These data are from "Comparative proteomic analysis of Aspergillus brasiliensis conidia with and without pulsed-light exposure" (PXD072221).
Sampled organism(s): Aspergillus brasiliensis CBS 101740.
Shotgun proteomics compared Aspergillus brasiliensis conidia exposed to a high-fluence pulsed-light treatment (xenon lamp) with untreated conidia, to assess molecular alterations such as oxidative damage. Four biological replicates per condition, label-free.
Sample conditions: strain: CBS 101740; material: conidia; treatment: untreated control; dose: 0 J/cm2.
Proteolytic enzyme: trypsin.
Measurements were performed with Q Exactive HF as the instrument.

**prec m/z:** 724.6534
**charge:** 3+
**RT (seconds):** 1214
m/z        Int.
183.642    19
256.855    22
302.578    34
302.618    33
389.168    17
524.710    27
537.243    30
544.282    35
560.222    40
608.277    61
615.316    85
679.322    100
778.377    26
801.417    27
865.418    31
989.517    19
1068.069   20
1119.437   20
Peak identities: {"y4": 537.24, "y5 +A": 608.28, "y6 +A": 679.32, "y7 +V": 778.38, "y8 +S": 865.42, "b9²⁺": 524.71, "b10 +A": 1119.44, "b10²⁺": 560.22, "y5-CH4SO": 544.28, "y6-CH4SO": 615.32, "y8-CH4SO": 801.42}
Likeliest peptide: SQSHM(ox)AFENASTSVAASQM(ox)R, 90%
Chemical formula: C86H138N28O34S2
Error: +0.6 ppm
Matched intensity: 75%
Source protein: UTP--glucose-1-phosphate uridylyltransferase (ASPBRDRAFT_59659, A0A1L9U4G0)
Position in protein: 30-49
Measured neutral mass: 2170.938 Da
Residues whose order the peaks leave open: S1-N9, S11-T12, S17-R20